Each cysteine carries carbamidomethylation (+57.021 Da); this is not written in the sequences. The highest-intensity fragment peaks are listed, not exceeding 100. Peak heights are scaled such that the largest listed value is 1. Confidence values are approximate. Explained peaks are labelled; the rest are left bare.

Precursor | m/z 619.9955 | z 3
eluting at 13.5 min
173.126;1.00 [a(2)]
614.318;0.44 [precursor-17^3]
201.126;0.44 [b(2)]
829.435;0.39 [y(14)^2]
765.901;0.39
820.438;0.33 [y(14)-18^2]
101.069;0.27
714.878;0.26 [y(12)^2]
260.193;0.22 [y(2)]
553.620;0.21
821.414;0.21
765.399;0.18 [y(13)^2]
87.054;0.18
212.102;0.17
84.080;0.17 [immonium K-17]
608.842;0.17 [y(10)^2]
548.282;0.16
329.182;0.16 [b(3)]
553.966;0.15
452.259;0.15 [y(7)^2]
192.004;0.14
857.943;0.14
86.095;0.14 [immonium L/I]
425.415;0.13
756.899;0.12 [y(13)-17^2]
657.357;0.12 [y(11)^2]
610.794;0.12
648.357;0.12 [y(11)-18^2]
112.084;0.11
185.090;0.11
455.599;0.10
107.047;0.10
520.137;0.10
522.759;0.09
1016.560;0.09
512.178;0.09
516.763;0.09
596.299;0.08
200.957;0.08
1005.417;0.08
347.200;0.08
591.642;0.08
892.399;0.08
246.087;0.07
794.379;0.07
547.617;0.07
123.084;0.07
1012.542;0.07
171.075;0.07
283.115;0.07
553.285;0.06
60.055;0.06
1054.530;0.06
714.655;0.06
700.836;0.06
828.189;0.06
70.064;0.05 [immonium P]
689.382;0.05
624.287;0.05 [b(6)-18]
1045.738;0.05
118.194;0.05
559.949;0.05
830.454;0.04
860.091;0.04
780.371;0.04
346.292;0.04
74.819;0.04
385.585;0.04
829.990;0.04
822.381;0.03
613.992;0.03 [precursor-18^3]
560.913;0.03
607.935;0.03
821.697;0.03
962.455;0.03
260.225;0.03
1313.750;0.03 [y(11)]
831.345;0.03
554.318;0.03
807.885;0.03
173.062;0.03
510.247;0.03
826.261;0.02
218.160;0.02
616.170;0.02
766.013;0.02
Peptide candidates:
  SLQTDPIAEEKKEEIK	90%
Chemical formula: C80H136N20O30
Calculated monoisotopic mass: 1856.9731 Da
Precursor error: -4.5 ppm
Explained intensity: 46%
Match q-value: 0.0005
Residues whose order the peaks leave open: S1-L2, I7-E9, E10-E14, I15-K16

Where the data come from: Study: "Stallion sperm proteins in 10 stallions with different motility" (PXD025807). Source species: Equus caballus. Recorded for this sample: material: spermatozoa; method: reversed-phase UHPLC, positive ESI, Q-TOF, auto MS/MS, label-free. The protease used was trypsin. For these spectra the fragmentation method was CID.